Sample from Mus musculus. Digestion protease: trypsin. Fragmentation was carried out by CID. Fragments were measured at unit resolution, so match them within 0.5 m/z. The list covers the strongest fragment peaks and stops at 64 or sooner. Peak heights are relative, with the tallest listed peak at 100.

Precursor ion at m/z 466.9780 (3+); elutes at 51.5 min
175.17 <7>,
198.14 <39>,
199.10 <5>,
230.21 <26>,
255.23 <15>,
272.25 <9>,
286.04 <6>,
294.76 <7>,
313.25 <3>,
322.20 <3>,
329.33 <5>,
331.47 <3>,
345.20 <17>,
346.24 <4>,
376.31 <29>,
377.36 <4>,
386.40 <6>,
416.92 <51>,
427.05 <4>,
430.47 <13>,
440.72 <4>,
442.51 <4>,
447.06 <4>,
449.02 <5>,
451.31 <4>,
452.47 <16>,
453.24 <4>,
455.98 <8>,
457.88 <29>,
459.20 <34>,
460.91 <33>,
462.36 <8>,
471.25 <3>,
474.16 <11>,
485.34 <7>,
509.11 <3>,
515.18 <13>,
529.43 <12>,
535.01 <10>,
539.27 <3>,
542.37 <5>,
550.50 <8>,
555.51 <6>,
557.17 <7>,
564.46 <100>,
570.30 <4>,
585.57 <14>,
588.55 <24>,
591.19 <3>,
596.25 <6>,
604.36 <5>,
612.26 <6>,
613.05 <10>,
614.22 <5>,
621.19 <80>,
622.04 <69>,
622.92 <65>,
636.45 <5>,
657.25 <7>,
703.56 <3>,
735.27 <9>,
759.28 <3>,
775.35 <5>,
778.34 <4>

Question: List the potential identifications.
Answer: (+229.16)-TVVQLK(+229.16)PR (prob. 99%)

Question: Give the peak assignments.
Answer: 564.46 is b6^2+, 255.23 is y2-NH3, 430.47 is b2, 529.43 is b3, 613.05 is b7^2+, 535.01 is y7^2+, 272.25 is y2, 485.34 is y6^2+, 175.17 is y1

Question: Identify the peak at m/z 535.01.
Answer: The ion observed at m/z 535.01 is y7^2+. It represents the last 7 residues (VVQLKPR), charge 2+.